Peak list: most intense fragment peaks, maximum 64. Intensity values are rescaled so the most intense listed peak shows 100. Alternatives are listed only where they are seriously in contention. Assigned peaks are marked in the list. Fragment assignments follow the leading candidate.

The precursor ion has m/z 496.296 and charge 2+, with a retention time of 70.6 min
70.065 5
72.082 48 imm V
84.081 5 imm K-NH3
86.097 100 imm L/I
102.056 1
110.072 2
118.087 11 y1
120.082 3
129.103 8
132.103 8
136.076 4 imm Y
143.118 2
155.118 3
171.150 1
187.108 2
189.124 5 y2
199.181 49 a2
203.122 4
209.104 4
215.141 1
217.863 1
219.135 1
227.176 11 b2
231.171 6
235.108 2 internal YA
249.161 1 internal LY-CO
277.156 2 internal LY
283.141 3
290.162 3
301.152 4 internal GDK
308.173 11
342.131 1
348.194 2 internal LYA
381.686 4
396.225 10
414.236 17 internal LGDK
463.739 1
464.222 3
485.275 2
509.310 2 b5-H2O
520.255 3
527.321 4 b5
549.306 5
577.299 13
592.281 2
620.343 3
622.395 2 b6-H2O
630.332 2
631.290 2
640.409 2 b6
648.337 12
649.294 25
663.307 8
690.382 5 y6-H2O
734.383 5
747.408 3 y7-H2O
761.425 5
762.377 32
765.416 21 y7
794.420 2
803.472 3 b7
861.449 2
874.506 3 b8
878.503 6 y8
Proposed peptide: LLGDKLYAV 99%
Elemental formula: C47H78N10O13 | Cleavages seen: 6 of 8 | Species: Homo sapiens | Order not fixed by the main ion series: G3-K5

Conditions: Sample organism: Homo sapiens. Sample conditions: extract: MHC class I immunoprecipitated peptides. Protease: none. Tandem mass spectra were obtained on orbitrap.